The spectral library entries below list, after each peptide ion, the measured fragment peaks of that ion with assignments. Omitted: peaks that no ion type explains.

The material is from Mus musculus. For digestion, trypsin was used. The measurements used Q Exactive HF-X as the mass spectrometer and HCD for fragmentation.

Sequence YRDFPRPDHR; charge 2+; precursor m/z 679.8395
110.071	9	H immonium
112.087	7	R-NH3 immonium
157.108	8	y1-H2O
175.119	42	y1
294.167	3	y2-H2O
303.145	6	b2-NH3
312.178	100	y2
320.170	5	b2
435.198	21	b3
524.255	22	y4
592.783	9	b9++
670.835	41	precursor-H2O++
671.330	67	precursor-NH3++
924.480	11	y7
1030.477	14	b8-NH3
1047.502	29	b8
Estimated confidence: very high

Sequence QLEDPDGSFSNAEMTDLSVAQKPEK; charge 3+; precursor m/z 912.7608
213.087	24	int(DP)
214.155	80	a2
225.123	43	b2-NH3
242.150	45	b2
245.077	36	int(ED)
353.182	18	b3-H2O
354.166	27	b3-NH3
371.192	24	b3
373.209	97	y3
468.208	62	b4-H2O
469.196	24	b4-NH3
483.285	7	y4-H2O
500.290	17	y9++
501.302	42	y4
608.332	7	y11++
629.368	23	y5
673.855	11	y12++
680.288	9	b6-H2O
700.400	69	y6
799.474	29	y7
874.439	15	y16++
874.934	19	y16++ 13C
886.501	74	y8
1019.994	30	y19++
1077.496	20	y20++
1114.613	36	y10
1126.039	100	y21++
1215.658	56	y11
1248.060	16	y23++
1346.698	42	y12
1372.574	16	b13-H2O
1475.742	24	y13
1546.771	20	y14
1660.831	11	y15
1747.852	14	y16
Estimated confidence: very high

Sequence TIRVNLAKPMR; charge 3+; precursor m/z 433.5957
175.119	64	y1
202.110	9	y3++
386.185	15	y3-NH3
403.212	100	y3
531.307	28	y4
584.350	29	b5
602.344	20	y5
669.438	15	a6
697.436	20	b6
740.479	16	a7
768.474	24	b7
Estimated confidence: very high

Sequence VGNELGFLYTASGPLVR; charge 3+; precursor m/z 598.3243
129.102	18	a2
136.076	100	Y immonium
145.097	13	int(TA-CO)
173.092	11	int(TA)
175.120	23	y1
237.123	7	int(YT-CO)
242.665	9	y4++
244.093	7	int(NE)
247.108	13	int(YT-H2O)
265.118	6	int(YT)
271.141	7	b3
301.114	9	int(GNE)
318.181	10	int(LGF)
387.272	5	y3
400.183	8	b4
414.196	6	int(GNEL)
484.325	27	y4
541.346	49	y5
570.285	6	b6
628.378	98	y6
699.417	52	y7
700.324	14	b7-NH3
717.360	7	b7
782.458	5	y8-H2O
800.462	51	y8
830.441	11	b8
945.510	15	y9-H2O
963.526	20	y9
1058.605	6	y10-H2O
1059.585	3	y10-NH3
Estimated confidence: very high

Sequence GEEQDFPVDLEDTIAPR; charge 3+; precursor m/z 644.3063
175.119	51	y1
187.071	41	b2
201.123	40	int(DL-CO)
215.139	17	int(TI)
229.118	25	int(DL)
255.145	19	y2-NH3
272.172	39	y2
312.155	60	int(PVD)
316.115	13	b3
343.208	72	y3
444.172	7	b4
456.293	46	y4
459.223	11	int(DFPV)
541.189	7	b5-H2O
554.284	12	int(PVDLE)
557.341	63	y5
559.200	14	b5
669.306	17	int(PVDLED)
672.368	100	y6
783.400	17	y7-H2O
801.409	57	y7
914.496	20	y8
1011.513	13	y9-H2O
1029.518	52	y9
1225.636	9	y11
Estimated confidence: very high

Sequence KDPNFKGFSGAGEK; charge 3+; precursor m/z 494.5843
120.081	18	F immonium
129.102	100	y1-H2O
130.087	18	y1-NH3
147.113	28	y1
226.119	9	b2-H2O
333.176	4	y3
359.171	5	int(PNF)
461.234	6	y5
548.269	9	y6
571.286	2	y11++
585.272	3	b5-NH3
619.813	16	y12++
677.332	4	y13++
734.350	2	y8-H2O
752.358	24	y8
880.449	5	y9
1027.517	3	y10
Estimated confidence: very high